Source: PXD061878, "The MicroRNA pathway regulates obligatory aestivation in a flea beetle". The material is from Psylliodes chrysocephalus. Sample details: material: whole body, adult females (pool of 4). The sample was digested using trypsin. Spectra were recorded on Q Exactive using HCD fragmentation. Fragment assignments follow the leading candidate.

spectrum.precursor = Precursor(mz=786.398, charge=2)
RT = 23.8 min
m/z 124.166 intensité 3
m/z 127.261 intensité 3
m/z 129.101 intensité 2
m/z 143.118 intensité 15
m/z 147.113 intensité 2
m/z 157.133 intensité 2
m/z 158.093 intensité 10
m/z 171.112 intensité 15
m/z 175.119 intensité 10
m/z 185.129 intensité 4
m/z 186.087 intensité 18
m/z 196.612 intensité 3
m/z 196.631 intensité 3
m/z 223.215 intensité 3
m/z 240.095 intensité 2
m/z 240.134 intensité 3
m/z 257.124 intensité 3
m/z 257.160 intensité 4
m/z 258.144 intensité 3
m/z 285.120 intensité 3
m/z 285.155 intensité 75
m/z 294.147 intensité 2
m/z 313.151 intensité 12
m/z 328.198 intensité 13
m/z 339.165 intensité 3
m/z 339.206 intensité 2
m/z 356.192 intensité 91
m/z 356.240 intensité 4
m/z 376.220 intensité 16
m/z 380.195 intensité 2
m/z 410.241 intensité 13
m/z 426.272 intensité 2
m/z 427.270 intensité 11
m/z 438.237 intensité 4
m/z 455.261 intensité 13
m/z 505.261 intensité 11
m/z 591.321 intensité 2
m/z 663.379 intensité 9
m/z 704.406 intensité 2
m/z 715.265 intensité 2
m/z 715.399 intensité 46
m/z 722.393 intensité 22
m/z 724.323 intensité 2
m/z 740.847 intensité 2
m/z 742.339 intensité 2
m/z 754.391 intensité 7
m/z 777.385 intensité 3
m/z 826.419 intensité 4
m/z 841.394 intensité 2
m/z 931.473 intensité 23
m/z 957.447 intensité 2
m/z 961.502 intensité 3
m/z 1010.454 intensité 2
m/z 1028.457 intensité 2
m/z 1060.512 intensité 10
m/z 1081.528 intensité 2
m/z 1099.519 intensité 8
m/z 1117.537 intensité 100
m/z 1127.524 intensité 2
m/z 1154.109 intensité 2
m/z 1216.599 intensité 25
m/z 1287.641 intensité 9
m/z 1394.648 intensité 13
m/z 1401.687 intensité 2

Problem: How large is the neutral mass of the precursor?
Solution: 1570.781 Da, found by subtracting 1.00728 from the m/z and multiplying the difference by 2.

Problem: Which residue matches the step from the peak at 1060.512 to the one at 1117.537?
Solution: The gap comes to 57.025. The residue that fits is glycine (G), residue mass 57.021.

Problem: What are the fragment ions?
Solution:
y10: 1117.537
b4: 356.192
b3: 285.155
y6: 715.399
y11: 1216.599
y8: 931.473
int NA: 186.087
y3: 376.220
b2: 171.112
a2: 143.118
a4: 328.198
b5: 455.261
y4: 505.261
y9: 1060.512
int NA-CO: 158.093
y12: 1287.641
y10-H2O: 1099.519
b5-NH3: 438.237
a3: 257.160
b4-NH3: 339.165
y2-NH3: 258.144
y1-H2O: 129.101
y13: 1401.687
y1: 147.113

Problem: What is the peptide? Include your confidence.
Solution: AVNAVGESEPLETQK
Chance of being right: 99%

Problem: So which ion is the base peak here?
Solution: The peak at m/z 1117.537 is assigned to y10, which represents the last 10 residues (GESEPLETQK), charge 1+.

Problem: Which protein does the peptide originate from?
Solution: non-specific serine/threonine protein kinase (PSYICH_LOCUS4557, A0A9P0CR31), residues 5696 to 5710.